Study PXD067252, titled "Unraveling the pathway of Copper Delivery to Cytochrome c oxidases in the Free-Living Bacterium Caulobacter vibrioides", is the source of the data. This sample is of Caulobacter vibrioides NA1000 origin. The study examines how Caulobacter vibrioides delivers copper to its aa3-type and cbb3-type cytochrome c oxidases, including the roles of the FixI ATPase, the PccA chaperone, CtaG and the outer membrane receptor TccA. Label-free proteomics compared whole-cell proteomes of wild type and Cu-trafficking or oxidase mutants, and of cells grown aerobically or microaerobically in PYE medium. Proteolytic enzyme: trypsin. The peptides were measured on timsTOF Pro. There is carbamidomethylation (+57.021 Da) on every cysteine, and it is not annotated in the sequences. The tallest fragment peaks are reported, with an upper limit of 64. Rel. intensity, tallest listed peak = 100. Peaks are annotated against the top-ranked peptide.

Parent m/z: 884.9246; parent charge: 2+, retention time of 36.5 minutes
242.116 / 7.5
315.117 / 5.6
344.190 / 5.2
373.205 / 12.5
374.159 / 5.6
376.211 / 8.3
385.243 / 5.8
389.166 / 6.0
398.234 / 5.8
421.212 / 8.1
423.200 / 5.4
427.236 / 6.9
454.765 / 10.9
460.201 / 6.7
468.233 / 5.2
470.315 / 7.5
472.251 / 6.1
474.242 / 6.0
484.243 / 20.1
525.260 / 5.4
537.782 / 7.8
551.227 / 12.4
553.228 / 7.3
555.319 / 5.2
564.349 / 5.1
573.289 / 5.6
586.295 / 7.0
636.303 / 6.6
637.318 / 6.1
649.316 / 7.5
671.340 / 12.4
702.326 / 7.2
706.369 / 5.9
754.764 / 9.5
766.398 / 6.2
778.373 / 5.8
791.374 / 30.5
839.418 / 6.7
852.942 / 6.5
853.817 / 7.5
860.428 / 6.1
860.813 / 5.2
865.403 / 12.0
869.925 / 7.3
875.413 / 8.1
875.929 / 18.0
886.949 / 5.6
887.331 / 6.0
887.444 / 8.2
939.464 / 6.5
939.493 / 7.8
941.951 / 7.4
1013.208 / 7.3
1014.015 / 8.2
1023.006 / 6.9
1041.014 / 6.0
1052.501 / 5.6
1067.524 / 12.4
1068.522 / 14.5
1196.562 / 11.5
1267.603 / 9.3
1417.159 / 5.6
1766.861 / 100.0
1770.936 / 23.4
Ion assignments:
373.205,b4
389.166,int(TASE)
484.243,b5-H2O
525.260,y9-H2O++
573.289,b6
702.326,b7
791.374,y7
865.403,b8
875.929,p-H2O++
887.444,y8-NH3
1067.524,y9
1068.522,y9 iso1
1196.562,y10
1267.603,y11
Plausible peptides:
- LTASEAEYILQDCGAK, fairly confident
Mods: only the fixed ones
Chemical formula: C75H121N19O28S
Calculated mass: 1767.8349 Da
Mass error: -0.2 ppm
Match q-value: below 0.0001
Source protein: Long-chain-fatty-acid--CoA ligase (CCNA_00993, A0A0H3C678)
Position in protein: 83-98
Organism: Caulobacter vibrioides
Observed mass: 1767.835 Da
Residues whose order the peaks leave open: L1-S4, L10-K16